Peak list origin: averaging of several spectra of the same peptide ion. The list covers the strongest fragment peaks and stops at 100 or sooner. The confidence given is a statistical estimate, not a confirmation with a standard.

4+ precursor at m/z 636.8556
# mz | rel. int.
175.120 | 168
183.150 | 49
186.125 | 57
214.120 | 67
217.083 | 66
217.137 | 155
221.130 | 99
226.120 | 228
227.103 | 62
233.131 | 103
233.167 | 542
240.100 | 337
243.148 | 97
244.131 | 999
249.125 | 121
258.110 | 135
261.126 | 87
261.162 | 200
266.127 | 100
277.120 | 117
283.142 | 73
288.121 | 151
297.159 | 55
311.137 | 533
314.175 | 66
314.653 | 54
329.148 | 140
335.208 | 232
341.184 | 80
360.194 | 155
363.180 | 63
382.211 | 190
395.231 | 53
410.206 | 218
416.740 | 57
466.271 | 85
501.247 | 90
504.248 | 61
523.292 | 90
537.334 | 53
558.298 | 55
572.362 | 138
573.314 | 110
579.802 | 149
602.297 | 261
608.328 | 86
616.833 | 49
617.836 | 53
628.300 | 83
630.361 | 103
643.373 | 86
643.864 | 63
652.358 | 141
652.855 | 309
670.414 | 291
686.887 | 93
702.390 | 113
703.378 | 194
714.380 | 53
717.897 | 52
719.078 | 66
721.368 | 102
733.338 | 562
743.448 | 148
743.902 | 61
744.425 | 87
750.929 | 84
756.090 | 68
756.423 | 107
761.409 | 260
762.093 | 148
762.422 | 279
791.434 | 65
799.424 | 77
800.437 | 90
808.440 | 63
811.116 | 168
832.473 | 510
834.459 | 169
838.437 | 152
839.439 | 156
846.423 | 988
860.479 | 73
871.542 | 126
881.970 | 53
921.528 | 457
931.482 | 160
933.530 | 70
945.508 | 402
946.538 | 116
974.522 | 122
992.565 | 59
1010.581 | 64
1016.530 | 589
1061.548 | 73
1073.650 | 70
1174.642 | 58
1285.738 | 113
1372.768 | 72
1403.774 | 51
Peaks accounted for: 175.120 y1 +R, 572.362 y5, 335.208 y6++ +P, 832.473 y7 +Y, 416.740 y7++, 1073.650 y9 +KI, 537.334 y9++, 1285.738 y11 +PD, 643.373 y11++, 1372.768 y12 +S, 686.887 y12++, 750.929 y13++ +K, 921.528 y16++ +PML, 719.078 y19+++ +ANK, 762.093 y20+++ +E, 811.116 y21+++ +F, 261.162 b2 +IF, 703.378 b6, 800.437 b7 +P, 931.482 b8 +M, 243.148 b2-H2O, 791.434 b14-H2O++, 233.167 a2, 283.142 internal PGQ, 341.184 internal PDK, 382.211 internal PGQV, 714.380 internal PDKIYP, 643.864 y11++ M+1, 762.422 y20+++ M+1
Proposed sequence: IFEANKPMLKSPDKIYPGQVLR, probability 99%
Modifications: none
Calculated mass: 2543.3934 Da
Intensity explained: 29%
Cleavages seen: 14 of 21
Protein: Potassium binding protein Kbp (kbp, P0ADE6)
Protein's organism: Escherichia coli
Order not fixed by the main ion series: A4-K6, P12-D13, K14-I15, G18-L21

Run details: Organism: Escherichia coli. Precursors were fragmented using HCD.